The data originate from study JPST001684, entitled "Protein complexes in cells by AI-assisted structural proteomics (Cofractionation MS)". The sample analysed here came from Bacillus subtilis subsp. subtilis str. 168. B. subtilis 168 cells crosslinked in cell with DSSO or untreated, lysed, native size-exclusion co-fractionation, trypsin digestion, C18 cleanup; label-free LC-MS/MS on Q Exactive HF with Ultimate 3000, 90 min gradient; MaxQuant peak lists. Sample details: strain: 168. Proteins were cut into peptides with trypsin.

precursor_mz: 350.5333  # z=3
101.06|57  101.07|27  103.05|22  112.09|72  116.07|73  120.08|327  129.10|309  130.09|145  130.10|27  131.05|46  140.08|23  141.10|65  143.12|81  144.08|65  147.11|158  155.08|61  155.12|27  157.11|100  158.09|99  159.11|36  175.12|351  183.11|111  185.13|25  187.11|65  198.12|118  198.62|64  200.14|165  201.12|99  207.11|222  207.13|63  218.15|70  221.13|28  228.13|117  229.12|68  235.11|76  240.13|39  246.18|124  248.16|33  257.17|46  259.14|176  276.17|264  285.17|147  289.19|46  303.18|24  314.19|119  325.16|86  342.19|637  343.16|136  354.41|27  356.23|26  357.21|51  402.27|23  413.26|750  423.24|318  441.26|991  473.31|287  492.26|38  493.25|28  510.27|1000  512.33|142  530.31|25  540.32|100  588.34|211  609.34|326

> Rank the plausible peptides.
RQGVVSFTR (confidence 99%)

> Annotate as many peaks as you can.
101.07 is immonium Q | 112.09 is immonium R-NH3 | 120.08 is immonium F | 157.11 is y1-H2O | 158.09 is y1-NH3 | 159.11 is VS-CO internal | 175.12 is y1 | 187.11 is VS internal | 207.11 is SF-CO internal | 235.11 is SF internal | 257.17 is a2 | 259.14 is y2-NH3 | 276.17 is y2 | 285.17 is b2 | 314.19 is a3 | 325.16 is b3-NH3 | 342.19 is b3 | 413.26 is a4 | 423.24 is y3 | 441.26 is b4 | 492.26 is y4-H2O | 510.27 is y4 | 512.33 is a5 | 540.32 is b5 | 609.34 is y5

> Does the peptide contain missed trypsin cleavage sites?
The chain stayed uncut after R1, which makes 1.

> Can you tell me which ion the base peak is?
Identity of m/z 510.27: y4 - the last 4 residues (SFTR), charge 1+.

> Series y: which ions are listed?
y1, y2, y3, y4 and y5.

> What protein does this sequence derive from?
Probable 4-aminobutyrate aminotransferase (gabT, P94427), residues 134 to 142.